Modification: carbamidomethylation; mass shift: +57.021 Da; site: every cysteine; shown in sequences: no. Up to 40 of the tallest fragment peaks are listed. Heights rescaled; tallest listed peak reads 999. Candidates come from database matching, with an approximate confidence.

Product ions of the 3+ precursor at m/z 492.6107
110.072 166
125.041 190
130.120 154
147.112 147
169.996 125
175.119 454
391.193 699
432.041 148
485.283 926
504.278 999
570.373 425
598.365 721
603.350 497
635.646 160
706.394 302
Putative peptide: RALSGISSTVLSER [probable, 90%]
PTMs: none | Mass error: -0.1 ppm | Explained intensity: 77% | Organism: Nitrososphaera viennensis | Residues whose order the peaks leave open: R1-G5, S7-T9, S12-E13
Ion assignments: y1 (175.12), y3 (391.19), b5 (485.28), y4 (504.28), a6 (570.37), b6 (598.37), y5 (603.35)

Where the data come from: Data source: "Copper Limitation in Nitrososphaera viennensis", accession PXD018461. Taxonomy: Nitrososphaera viennensis EN76. Conditions of this sample: strain: EN76; material: cells; treatment: copper limitation (TETA chelator); time: 13 days; extract: TRIzol protein extract. The proteins had been digested by trypsin. The mass spectrometer was Q Exactive Plus. Fragments with a clear isotope pattern were recalculated as singly charged ions.